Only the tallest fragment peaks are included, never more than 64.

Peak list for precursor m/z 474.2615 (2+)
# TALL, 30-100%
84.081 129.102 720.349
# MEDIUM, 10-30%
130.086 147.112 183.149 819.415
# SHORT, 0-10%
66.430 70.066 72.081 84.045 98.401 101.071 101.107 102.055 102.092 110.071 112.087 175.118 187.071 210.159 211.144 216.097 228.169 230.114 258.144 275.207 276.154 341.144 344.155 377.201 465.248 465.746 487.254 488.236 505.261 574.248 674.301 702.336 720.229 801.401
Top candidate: KVSQQTEK
Certainty: secure
Could also be: none
Modifications: none
Theoretical neutral mass: 946.5084 Da
Intensity explained: 87%
Bond coverage: 6 of 7
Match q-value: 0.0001
Neutral mass: 946.508 Da
Identified fragments: 129.102 [y1-18] | 84.081 [imm(K-17)] | 720.349 [y6] | 819.415 [y7] | 147.112 [y1] | 130.086 [y1-17] | 101.107 [a1] | 377.201 [y3] | 258.144 [y2-18] | 465.746 [precursor-17(2+)] | 228.169 [b2] | 505.261 [y4] | 702.336 [y6-18] | 801.401 [b7] | 344.155 [SQQ internal] | 276.154 [y2] | 211.144 [b2-17] | 102.055 [imm(E)] | 488.236 [y4-17] | 84.045 [imm(E-18)] | 72.081 [imm(V)] | 210.159 [b2-18] | 216.097 [SQ internal] | 230.114 [QT internal] | 487.254 [y4-18] | 101.071 [imm(Q)]

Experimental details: Organisms in this study: Macaca mulatta and Rattus norvegicus. Sample conditions: material: dorsolateral prefrontal cortex; time: 25.3 years of age; age group: aged; extract: heat-stable fraction, total lysate (unenriched). For digestion, trypsin was used. The spectra were recorded on Q Exactive.